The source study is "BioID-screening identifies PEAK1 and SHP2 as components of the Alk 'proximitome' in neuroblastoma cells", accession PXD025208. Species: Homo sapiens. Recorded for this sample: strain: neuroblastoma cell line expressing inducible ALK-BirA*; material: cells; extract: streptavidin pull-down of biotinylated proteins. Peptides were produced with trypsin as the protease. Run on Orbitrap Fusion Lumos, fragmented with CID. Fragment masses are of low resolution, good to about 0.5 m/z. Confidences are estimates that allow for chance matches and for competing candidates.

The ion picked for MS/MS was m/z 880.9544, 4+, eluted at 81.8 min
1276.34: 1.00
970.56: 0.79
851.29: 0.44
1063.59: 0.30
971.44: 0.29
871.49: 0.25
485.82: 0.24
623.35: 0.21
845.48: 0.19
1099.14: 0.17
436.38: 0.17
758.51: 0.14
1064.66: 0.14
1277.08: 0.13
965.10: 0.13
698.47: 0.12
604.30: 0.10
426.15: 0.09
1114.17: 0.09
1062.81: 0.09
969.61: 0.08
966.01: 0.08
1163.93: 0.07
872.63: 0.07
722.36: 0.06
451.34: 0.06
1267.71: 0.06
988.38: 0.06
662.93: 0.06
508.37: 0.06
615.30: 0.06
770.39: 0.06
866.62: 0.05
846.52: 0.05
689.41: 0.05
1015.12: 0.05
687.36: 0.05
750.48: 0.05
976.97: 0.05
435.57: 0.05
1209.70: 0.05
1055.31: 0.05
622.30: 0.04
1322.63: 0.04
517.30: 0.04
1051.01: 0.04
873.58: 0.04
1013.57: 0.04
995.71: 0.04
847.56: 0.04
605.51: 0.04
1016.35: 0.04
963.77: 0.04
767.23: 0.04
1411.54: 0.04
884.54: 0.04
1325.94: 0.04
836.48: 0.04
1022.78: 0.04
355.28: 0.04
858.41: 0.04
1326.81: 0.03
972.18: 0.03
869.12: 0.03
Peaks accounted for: 451.34 y1 +K[TMTpro]; 508.37 y2 +G; 623.35 y3 +D; 770.39 y4 +F; 884.54 y5 +N; 1013.57 y6 +E; 615.30 y8^2+ +SE; 836.48 y12^2+; 1015.12 y16^2+; 1063.59 y17^2+ +P; 1099.14 y18^2+ +A; 1276.34 y21^2+ +PQE; 604.30 b3 +[TMTpro]-SPD; 758.51 b5 +PG; 871.49 b6 +I; 436.38 b6^2+; 970.56 b7 +V; 485.82 b7^2+; 698.47 b11^2+; 872.63 b6 13C; 971.44 b7 13C
Top hit: [TMTpro]-SPDPGIVPQEAPVGNSLSELSEENFDGK[TMTpro]
Confidence: 0.99
Other candidates: nothing close
Chemical formula: C141[13C]14H244N34[15N]4O54; Calculated mass: 3519.7866 Da; Precursor mass error: +0.5 ppm; Intensity explained: 59%; Bonds covered: 15 of 27; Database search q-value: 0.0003; Protein: Protein transport protein Sec16A (SEC16A, O15027); Location: 2022-2049; Organism: Homo sapiens; Neutral mass: 3519.788 Da